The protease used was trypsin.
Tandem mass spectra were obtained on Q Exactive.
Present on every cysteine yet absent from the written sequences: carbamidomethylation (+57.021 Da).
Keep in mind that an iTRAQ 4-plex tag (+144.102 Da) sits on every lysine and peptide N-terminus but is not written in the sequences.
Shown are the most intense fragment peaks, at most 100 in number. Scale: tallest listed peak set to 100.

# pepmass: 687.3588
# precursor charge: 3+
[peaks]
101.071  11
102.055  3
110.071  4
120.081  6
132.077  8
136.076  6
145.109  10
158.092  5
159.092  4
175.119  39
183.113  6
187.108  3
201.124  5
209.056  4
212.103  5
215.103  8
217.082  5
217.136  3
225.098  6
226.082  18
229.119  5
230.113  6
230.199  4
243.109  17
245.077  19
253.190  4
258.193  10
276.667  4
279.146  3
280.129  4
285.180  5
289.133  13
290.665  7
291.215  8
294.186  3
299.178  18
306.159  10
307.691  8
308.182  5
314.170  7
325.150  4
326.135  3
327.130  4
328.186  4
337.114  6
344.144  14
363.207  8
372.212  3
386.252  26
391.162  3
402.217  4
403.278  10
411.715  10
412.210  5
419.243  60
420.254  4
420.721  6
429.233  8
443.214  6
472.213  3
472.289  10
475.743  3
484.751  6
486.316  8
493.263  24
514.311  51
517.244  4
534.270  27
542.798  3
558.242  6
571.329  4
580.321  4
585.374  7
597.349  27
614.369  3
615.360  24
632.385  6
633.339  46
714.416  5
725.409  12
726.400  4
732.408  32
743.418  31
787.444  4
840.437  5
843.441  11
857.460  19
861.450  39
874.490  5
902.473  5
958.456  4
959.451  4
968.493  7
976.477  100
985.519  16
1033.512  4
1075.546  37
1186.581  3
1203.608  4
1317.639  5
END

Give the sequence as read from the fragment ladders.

The precursor m/z of 687.3588 at charge 3+ translates to a neutral mass of 2059.055 Da.

With water plus a proton (19.018) as the starting point, the y ladder from the C-terminus reads:
y1 175.119: +156.101 = R
y2 306.159: +131.040 = M
y3 419.243: +113.084 = L/I
y4 534.270: +115.027 = D
y5 633.339: +99.069 = V
y6 732.408: +99.069 = V
y7 861.450: +129.042 = E
y8 976.477: +115.027 = D
y9 1075.546: +99.069 = V
y10 1203.608: +128.062 = Q
y11 1317.639: +114.031 = N
Remaining mass between the last y ion and MH+: 742.42 = a stretch that the mass alone does not identify

Take a proton (1.007) as the start and read the b series from the N-terminus:
b1 258.193: +257.186 = L/I with the terminal +144.10
b2 386.252: +128.059 = Q
b3 514.311: +128.059 = Q
b4 615.360: +101.049 = T
b5 743.418: +128.058 = Q
b6 857.460: +114.042 = N
b7 985.519: +128.059 = Q

Peptide match LQQTQNQVDEVVDIMR; calc. mass 2059.049 Da. The mass differences alone cannot distinguish L from I.

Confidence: firm
Fragment matches: 101.071 (imm Q) | 102.055 (imm E) | 145.109 (intact tag) | 158.092 (y1-NH3) | 175.119 (y1) | 187.108 (internal-VD-CO) | 201.124 (internal-EV-CO) | 212.103 (internal-QT-H2O) | 215.103 (internal-VD) | 217.082 (internal-DE-CO) | 229.119 (internal-EV) | 230.113 (internal-QT) | 230.199 (a1) | 243.109 (internal-QN) | 245.077 (internal-DE) | 258.193 (b1) | 289.133 (y2-NH3) | 306.159 (y2) | 314.170 (internal-VVD) | 326.135 (internal-VDE-H2O) | 328.186 (internal-EVV) | 344.144 (internal-VDE) | 386.252 (b2) | 402.217 (y3-NH3) | 419.243 (y3) | 443.214 (internal-VDEV) | 472.213 (internal-QTQN) | 486.316 (a3) | 514.311 (b3) | 517.244 (y4-NH3) | 534.270 (y4) | 597.349 (b4-H2O) | 615.360 (b4) | 633.339 (y5) | 725.409 (b5-H2O) | 732.408 (y6) | 743.418 (b5) | 840.437 (b6-NH3) | 843.441 (y7-H2O) | 857.460 (b6) | 861.450 (y7) | 959.451 (y8-NH3) | 968.493 (b7-NH3) | 976.477 (y8) | 985.519 (b7) | 1075.546 (y9) | 1186.581 (y10-NH3) | 1203.608 (y10) | 1317.639 (y11)